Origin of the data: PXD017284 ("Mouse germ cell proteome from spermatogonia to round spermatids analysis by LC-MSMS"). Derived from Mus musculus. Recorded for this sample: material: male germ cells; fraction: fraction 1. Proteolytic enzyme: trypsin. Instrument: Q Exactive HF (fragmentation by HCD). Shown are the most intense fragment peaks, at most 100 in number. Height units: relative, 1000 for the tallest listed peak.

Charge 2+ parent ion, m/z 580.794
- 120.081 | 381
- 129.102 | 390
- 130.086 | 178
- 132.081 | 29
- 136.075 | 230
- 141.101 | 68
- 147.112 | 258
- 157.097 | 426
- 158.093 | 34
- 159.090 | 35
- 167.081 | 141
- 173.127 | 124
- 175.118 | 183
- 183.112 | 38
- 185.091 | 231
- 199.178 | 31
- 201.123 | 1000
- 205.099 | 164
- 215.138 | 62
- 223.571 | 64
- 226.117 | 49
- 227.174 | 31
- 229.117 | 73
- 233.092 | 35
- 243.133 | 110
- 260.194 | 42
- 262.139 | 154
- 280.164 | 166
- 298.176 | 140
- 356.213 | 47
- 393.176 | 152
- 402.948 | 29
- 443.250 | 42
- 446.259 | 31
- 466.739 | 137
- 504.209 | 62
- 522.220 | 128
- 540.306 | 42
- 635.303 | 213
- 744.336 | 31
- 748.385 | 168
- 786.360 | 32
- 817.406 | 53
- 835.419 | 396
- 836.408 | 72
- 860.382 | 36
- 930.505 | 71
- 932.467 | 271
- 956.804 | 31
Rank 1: DLPSLLEMDK
Est. probability: 99%
Molecular formula: C50H85N11O18S | Theoretical neutral mass: 1159.5795 Da | Intensity explained: 71% | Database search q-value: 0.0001 | From protein: Coiled-coil domain-containing protein 174 (Ccdc174, Q3U155) | Taxon: Mus musculus
Ion assignments: 129.102 (y1-H2O) | 130.086 (y1-NH3) | 147.112 (y1) | 157.097 (int(PS-CO)) | 167.081 (int(PS-H2O)) | 185.091 (int(PS)) | 199.178 (int(LL-CO)) | 201.123 (a2) | 215.138 (int(LE-CO)) | 227.174 (int(LL)) | 229.117 (b2) | 243.133 (int(LE)) | 262.139 (y2) | 298.176 (a3) | 356.213 (int(LLE)) | 393.176 (y3) | 443.250 (int(SLLE)) | 466.739 (y8++) | 504.209 (y4-H2O) | 522.220 (y4) | 635.303 (y5) | 748.385 (y6) | 817.406 (y7-H2O) | 835.419 (y7) | 932.467 (y8)